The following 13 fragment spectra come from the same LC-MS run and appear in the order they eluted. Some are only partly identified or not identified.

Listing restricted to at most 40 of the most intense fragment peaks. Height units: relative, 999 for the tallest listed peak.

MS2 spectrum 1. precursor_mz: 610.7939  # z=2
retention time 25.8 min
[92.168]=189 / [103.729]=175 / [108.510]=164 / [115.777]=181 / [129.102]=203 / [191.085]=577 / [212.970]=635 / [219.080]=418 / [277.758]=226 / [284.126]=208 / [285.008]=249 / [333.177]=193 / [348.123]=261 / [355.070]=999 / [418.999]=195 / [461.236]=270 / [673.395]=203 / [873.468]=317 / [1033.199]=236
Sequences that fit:
- SMEEDKEKPK, 0.60
Neutral mass: 1219.573 Da
Explained peaks:
* 129.102 = y1-H2O
* 191.085 = a2
* 219.080 = b2
* 348.123 = b3
* 873.468 = y7

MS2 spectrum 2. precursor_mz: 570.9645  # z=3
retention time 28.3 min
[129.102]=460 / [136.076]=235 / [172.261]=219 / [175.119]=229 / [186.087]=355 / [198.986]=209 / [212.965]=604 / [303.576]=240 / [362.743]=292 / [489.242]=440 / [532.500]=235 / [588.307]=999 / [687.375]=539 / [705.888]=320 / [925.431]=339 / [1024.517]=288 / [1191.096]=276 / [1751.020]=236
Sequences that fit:
- GQDPVKGQDVVVAQDR, 0.90
PTMs: none; Share of listed intensity explained: 54%; Backbone bonds with an ion: 7 of 15; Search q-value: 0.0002; Neutral mass: 1709.872 Da
Explained peaks:
* 175.119 = y1
* 186.087 = b2
* 489.242 = y4
* 588.307 = y5
* 687.375 = y6
* 705.888 = y13^2
* 925.431 = b9
* 1024.517 = b10

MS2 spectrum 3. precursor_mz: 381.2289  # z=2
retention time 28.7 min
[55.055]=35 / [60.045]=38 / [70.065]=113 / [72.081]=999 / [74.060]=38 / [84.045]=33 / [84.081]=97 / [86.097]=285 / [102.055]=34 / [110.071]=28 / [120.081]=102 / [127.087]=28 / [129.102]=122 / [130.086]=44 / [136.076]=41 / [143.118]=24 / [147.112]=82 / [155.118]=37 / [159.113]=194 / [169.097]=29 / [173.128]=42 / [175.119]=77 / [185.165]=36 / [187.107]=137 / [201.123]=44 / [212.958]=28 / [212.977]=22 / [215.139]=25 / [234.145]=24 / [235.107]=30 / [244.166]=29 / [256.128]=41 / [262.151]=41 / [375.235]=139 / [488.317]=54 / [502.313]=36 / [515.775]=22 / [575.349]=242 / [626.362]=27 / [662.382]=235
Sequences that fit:
- VSSLLSR, 0.99
PTMs: none; Share of listed intensity explained: 70%; Backbone bonds with an ion: 6 of 6; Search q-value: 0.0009; Neutral mass: 760.443 Da
Explained peaks:
* 60.045 = immonium S
* 72.081 = immonium V
* 86.097 = immonium L/I
* 159.113 = a2
* 169.097 = b2-H2O
* 173.128 = internal SL-CO
* 175.119 = y1
* 187.107 = b2
* 201.123 = internal SL
* 256.128 = b3-H2O
* 262.151 = y2
* 375.235 = y3
* 488.317 = y4
* 575.349 = y5
* 662.382 = y6

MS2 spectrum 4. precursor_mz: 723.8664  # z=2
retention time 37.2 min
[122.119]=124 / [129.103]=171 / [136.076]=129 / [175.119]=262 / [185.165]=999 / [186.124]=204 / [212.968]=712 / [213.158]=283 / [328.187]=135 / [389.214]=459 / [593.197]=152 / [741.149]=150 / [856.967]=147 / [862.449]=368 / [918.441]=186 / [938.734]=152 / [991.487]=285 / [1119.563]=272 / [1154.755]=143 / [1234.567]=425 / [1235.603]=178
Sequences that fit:
- VIDQEMQTIGGQK, 0.90
PTMs: none; Share of listed intensity explained: 57%; Backbone bonds with an ion: 5 of 12; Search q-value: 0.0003; Neutral mass: 1445.718 Da
Explained peaks:
* 129.103 = y1-H2O
* 185.165 = a2
* 213.158 = b2
* 328.187 = b3
* 389.214 = y4
* 862.449 = y8
* 991.487 = y9
* 1119.563 = y10
* 1234.567 = y11

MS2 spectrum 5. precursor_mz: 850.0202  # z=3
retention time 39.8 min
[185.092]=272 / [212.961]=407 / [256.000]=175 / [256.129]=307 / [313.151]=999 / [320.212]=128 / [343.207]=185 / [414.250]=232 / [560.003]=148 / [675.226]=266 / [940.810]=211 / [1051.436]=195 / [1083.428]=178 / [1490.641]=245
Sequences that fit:
- (ac)-AAAGAPDGM(ox)EEPGM(ox)DTEAETEAPAR, 0.90
PTMs: acetylation on the N-terminus, oxidation on M9 and oxidation on M14; Share of listed intensity explained: 63%; Backbone bonds with an ion: 6 of 24; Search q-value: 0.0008; Neutral mass: 2547.039 Da
Explained peaks:
* 185.092 = b2
* 256.129 = b3
* 313.151 = b4
* 343.207 = y3
* 414.250 = y4
* 675.226 = internal PDGM(ox)EE
* 1490.641 = y14

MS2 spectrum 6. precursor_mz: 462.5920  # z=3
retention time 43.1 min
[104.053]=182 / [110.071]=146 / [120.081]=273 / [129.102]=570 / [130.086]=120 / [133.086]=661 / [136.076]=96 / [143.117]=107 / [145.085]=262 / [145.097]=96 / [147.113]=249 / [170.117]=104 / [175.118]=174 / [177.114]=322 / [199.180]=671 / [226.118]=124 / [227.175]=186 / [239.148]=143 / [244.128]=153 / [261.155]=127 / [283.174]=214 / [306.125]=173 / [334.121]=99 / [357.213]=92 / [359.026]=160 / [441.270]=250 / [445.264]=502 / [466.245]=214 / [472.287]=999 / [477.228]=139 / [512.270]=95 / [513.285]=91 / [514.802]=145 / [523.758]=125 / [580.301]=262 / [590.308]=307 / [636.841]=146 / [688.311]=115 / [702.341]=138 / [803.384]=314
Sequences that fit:
- ILLDKTDDPSLR, 0.99
PTMs: none; Share of listed intensity explained: 36%; Backbone bonds with an ion: 8 of 11; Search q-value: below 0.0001; Neutral mass: 1384.754 Da
Explained peaks:
* 175.118 = y1
* 199.180 = a2
* 227.175 = b2
* 357.213 = internal LDK
* 466.245 = y8^2
* 472.287 = y4
* 523.758 = y9^2
* 580.301 = y10^2
* 636.841 = y11^2
* 702.341 = y6
* 803.384 = y7

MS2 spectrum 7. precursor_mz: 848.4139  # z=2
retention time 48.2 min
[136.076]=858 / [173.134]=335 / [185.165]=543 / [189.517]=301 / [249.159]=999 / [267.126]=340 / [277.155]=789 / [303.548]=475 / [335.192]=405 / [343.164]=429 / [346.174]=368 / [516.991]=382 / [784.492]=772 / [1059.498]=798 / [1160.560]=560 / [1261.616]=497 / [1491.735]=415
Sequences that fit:
- YLSATTGFGSNYVTSK, 0.90
PTMs: none; Share of listed intensity explained: 48%; Backbone bonds with an ion: 4 of 15; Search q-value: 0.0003; Neutral mass: 1694.813 Da
Explained peaks:
* 136.076 = immonium Y
* 249.159 = a2
* 277.155 = b2
* 335.192 = y3
* 346.174 = b3-H2O
* 1160.560 = y11
* 1261.616 = y12

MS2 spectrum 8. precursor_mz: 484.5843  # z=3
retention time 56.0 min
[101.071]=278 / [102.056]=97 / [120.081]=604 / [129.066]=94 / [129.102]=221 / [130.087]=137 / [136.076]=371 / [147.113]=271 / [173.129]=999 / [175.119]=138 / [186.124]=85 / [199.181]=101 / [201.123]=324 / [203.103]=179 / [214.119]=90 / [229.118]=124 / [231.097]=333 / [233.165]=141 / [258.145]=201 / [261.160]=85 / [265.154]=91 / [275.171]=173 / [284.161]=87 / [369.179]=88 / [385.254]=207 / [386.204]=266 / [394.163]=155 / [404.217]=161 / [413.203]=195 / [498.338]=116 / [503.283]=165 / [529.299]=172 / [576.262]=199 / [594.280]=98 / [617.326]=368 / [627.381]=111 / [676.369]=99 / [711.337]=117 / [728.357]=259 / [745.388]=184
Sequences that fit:
- SLTEYLQNVEQK, 0.99
PTMs: none; Share of listed intensity explained: 74%; Backbone bonds with an ion: 8 of 11; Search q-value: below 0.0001; Neutral mass: 1450.731 Da
Explained peaks:
* 101.071 = immonium Q
* 102.056 = immonium E
* 129.102 = y1-H2O
* 130.087 = y1-NH3
* 136.076 = immonium Y
* 147.113 = y1
* 173.129 = a2
* 186.124 = internal NV-CO
* 201.123 = b2
* 203.103 = internal TE-CO
* 214.119 = internal NV
* 229.118 = internal VE
* 231.097 = internal TE
* 258.145 = y2-NH3
* 275.171 = y2
* 284.161 = b3-H2O
* 386.204 = y3-H2O
* 394.163 = internal TEY
* 404.217 = y3
* 413.203 = b4-H2O
* 503.283 = y4
* 576.262 = b5-H2O
* 594.280 = b5
* 617.326 = y5
* 728.357 = y6-NH3
* 745.388 = y6

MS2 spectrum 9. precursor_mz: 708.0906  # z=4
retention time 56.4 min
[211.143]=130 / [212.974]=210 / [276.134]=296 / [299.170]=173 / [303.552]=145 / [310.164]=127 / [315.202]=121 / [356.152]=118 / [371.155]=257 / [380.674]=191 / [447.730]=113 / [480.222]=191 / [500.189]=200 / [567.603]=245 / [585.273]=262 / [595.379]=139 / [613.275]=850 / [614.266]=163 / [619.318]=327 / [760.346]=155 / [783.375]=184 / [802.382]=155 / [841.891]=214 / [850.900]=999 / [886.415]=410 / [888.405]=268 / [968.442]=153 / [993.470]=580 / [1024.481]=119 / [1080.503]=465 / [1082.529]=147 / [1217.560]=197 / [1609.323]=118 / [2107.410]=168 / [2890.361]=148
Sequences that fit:
- AVPGGC(pam)GGIFQAPSGEIHSPNYPSPYR, 0.90
PTMs: propionamide on C6; Share of listed intensity explained: 64%; Backbone bonds with an ion: 10 of 26; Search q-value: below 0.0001; Neutral mass: 2828.333 Da
Explained peaks:
* 276.134 = internal FQ
* 310.164 = y5^2
* 371.155 = internal PSGE
* 500.189 = internal PGGC(pam)GG
* 567.603 = y15^3
* 613.275 = b7
* 619.318 = y5
* 783.375 = b9
* 802.382 = y14^2
* 841.891 = y15-H2O^2
* 850.900 = y15^2
* 886.415 = y16^2
* 993.470 = y8
* 1024.481 = b21^2
* 1080.503 = y9
* 1217.560 = y10

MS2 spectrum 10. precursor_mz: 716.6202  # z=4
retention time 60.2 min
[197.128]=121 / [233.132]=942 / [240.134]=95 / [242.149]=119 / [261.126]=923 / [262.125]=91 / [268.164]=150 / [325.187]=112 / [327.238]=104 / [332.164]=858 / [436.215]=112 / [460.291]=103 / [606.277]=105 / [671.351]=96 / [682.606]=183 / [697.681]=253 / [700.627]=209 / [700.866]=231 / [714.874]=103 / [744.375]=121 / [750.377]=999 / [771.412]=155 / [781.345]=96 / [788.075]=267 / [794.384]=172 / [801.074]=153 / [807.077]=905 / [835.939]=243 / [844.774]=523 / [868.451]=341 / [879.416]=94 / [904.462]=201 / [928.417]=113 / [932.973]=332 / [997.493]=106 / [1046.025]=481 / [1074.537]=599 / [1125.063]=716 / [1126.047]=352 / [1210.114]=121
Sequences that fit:
- M(ox)LALGITGPEGHELSRPEAVEAEATLR, 0.99
PTMs: oxidation on M1; Share of listed intensity explained: 80%; Backbone bonds with an ion: 15 of 26; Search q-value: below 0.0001; Neutral mass: 2862.452 Da
Explained peaks:
* 197.128 = b2-CH4SO
* 233.132 = a2
* 242.149 = internal ALG
* 261.126 = b2
* 268.164 = b3-CH4SO
* 332.164 = b3
* 460.291 = y4
* 671.351 = y12^2
* 697.681 = y19^3
* 714.874 = y13^2
* 750.377 = y21^3
* 771.412 = y14^2
* 788.075 = y22^3
* 807.077 = y23^3
* 835.939 = y15^2
* 844.774 = y24^3
* 868.451 = y25^3
* 904.462 = y16^2
* 932.973 = y17^2
* 997.493 = y18^2
* 1046.025 = y19^2
* 1074.537 = y20^2
* 1125.063 = y21^2
* 1210.114 = y23^2

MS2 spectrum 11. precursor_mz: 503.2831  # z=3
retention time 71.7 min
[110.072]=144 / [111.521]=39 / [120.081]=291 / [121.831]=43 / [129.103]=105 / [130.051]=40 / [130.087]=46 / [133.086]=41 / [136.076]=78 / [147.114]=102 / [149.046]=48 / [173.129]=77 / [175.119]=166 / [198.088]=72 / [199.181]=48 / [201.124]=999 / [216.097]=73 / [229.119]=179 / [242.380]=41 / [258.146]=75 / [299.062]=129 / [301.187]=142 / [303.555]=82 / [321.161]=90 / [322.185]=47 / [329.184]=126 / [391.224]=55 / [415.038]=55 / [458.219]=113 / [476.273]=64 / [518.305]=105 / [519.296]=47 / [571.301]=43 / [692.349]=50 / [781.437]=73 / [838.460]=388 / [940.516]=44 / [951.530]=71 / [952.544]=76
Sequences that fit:
- DIASGLIGPLIHC(pam)K, 0.99
PTMs: propionamide on C13; Share of listed intensity explained: 63%; Backbone bonds with an ion: 8 of 13; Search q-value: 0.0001; Neutral mass: 1506.827 Da
Explained peaks:
* 110.072 = immonium H
* 129.103 = y1-H2O
* 130.087 = y1-NH3
* 147.114 = y1
* 198.088 = internal ASG-H2O
* 201.124 = a2
* 216.097 = internal ASG
* 229.119 = b2
* 258.146 = internal SGL
* 321.161 = y2
* 329.184 = internal IASG
* 391.224 = y6^2
* 458.219 = y3
* 476.273 = y8^2
* 571.301 = y4
* 781.437 = y6
* 838.460 = y7
* 951.530 = y8

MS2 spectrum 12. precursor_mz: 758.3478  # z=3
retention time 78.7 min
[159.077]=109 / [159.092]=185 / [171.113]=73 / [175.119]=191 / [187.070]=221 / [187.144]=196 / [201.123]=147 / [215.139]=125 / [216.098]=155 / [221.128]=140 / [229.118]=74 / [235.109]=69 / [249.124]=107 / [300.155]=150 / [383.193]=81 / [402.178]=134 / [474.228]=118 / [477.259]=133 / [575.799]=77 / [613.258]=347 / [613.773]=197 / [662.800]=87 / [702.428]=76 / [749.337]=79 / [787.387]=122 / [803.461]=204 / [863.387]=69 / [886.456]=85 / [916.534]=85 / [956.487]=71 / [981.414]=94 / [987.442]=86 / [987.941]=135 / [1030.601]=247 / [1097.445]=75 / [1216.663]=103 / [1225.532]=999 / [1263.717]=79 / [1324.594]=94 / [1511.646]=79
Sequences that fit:
- GEITFSQWVPFMEEDC(pam)RK, 0.90
PTMs: propionamide on C16; Share of listed intensity explained: 44%; Backbone bonds with an ion: 7 of 17; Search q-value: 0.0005; Neutral mass: 2272.022 Da
Explained peaks:
* 159.077 = a2
* 159.092 = immonium W
* 187.070 = b2
* 300.155 = b3
* 383.193 = b4-H2O
* 402.178 = internal SQW
* 477.259 = y3
* 662.800 = y10^2
* 863.387 = y13^2
* 981.414 = y7
* 987.442 = y15^2
* 987.941 = y15^2 iso1
* 1225.532 = y9
* 1324.594 = y10

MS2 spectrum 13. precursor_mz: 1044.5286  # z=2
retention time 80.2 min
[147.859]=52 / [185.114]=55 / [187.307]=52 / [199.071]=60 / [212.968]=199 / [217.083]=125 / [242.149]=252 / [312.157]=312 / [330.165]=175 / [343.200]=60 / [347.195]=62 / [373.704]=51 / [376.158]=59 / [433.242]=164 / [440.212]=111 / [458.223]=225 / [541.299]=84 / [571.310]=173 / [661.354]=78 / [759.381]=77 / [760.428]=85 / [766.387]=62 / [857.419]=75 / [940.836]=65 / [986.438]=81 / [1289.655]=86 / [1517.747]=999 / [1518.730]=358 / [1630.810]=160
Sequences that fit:
- DTLQLPMSAEELVEVSQAK, 0.90
PTMs: none; Share of listed intensity explained: 71%; Backbone bonds with an ion: 8 of 18; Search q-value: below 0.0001; Neutral mass: 2087.043 Da
Explained peaks:
* 199.071 = b2-H2O
* 217.083 = b2
* 242.149 = internal LQ
* 312.157 = b3-H2O
* 330.165 = b3
* 343.200 = internal TLQ
* 433.242 = y4
* 440.212 = b4-H2O
* 458.223 = b4
* 571.310 = b5
* 661.354 = y6
* 759.381 = y14^2
* 760.428 = y7
* 1289.655 = y12
* 1517.747 = y14
* 1630.810 = y15

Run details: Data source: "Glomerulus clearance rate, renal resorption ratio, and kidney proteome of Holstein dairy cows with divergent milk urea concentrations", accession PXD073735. The analysed material came from Bos taurus. Sample details: strain: German Holstein; material: kidney cortex and medulla; medium: total mixed ration, 15% crude protein. The protease here was trypsin. Instrument | Q Exactive HF.